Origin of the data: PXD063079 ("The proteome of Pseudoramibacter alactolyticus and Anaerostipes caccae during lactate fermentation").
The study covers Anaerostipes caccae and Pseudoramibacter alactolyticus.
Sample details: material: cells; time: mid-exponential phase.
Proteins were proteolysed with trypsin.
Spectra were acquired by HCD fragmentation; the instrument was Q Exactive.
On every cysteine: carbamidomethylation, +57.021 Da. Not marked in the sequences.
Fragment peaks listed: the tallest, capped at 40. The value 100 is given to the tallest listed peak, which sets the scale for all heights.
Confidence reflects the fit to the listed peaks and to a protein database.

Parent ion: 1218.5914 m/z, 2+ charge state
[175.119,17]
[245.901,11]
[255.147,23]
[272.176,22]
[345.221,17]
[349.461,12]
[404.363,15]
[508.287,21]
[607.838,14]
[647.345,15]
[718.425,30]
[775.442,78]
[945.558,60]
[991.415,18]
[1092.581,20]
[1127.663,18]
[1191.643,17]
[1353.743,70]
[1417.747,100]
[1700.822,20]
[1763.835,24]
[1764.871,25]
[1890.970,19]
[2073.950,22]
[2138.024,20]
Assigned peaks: 175.12: y1, 345.22: y3, 508.29: y4, 718.43: y6, 775.44: y7, 945.56: y9, 1092.58: y10, 1191.64: y11, 1417.75: y13, 1763.84: y16, 1353.74: y13-CH4SO, 2073.95: b20-H2O, 272.18: a2
Best hit: WIGGTSAGCEPEVM[Oxidation]GLGPIYAVR
Match confidence: highly likely
PTMs: oxidation on M14 | Formula: C107H166N28O33S2 | Calculated mass: 2435.1614 Da | Error: +2.8 ppm | Bonds covered: 10 of 22 | Protein match: Acetyl-CoA acetyltransferase (HMP0721_1667, E6MHW2) | Protein positions: 281-303 | Taxon: Pseudoramibacter alactolyticus | Stretches of unproven order: W1-A7, G8-E10, P11-E12, G15-L16, P18-I19, A21-V22